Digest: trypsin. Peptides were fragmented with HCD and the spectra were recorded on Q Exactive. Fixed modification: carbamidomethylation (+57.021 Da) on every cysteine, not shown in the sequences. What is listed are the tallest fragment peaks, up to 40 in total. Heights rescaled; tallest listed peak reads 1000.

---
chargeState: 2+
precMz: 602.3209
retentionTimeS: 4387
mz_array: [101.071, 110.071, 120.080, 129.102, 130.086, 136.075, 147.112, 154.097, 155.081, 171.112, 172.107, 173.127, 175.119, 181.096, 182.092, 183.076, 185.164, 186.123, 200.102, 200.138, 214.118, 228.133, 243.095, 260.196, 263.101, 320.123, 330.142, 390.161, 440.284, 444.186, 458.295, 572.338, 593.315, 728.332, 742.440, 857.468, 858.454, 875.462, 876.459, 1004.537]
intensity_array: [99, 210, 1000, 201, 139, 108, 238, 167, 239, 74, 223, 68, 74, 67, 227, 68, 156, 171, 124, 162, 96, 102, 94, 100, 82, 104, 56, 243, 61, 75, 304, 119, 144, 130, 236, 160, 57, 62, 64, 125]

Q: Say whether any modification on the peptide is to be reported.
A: The answer is no.

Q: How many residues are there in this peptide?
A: The peptide has 11 residues.

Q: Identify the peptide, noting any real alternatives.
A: QAFDGLNPTIK
Assignment confidence: 99%
Next best: none

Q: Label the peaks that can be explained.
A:
101.071	a_1
120.080	Imm-F
129.102	y_1-18
130.086	y_1-17
147.112	y_1
171.112	internal GL
172.107	a_2
182.092	b_2-18
183.076	b_2-17
200.102	b_2
200.138	internal LN-28
228.133	internal LN
260.196	y_2
263.101	internal FD
320.123	internal FDG
330.142	b_3-17
440.284	y_4-18
444.186	b_4-18
458.295	y_4
572.338	y_5
593.315	precursor-18^2
728.332	b_7-18
742.440	y_7
857.468	y_8
1004.537	y_9

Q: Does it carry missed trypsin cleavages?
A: Zero.

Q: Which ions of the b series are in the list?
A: b2.

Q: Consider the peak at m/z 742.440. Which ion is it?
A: m/z 742.440 is assigned as y_7, that is, the last 7 residues (GLNPTIK), charge 1+.